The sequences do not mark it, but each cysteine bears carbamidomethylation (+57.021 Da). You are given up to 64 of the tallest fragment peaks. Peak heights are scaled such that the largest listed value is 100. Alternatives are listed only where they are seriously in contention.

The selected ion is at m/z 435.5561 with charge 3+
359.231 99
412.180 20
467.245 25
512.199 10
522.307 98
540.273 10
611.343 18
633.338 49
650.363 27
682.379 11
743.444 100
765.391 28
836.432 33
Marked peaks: y4 at 522.307; y5 at 650.363; y6 at 765.391; y7 at 836.432; y8++ at 467.245; b5 at 540.273; y5-NH3 at 633.338
First choice: EEIPADQYALR
Confidence: confident
PTMs: none
Calculated mass: 1303.6408 Da
Mass error: +4.3 ppm
Share of listed intensity explained: 51%
Precursor neutral mass: 1303.646 Da

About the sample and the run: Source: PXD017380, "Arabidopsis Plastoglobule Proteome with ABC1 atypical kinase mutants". Organism of origin: Arabidopsis thaliana. Experimental condition: strain: Col-0; time: 2.5 weeks growth; medium: soil, 16 hour photoperiod. The proteins had been digested by trypsin. MS instrument: Q Exactive.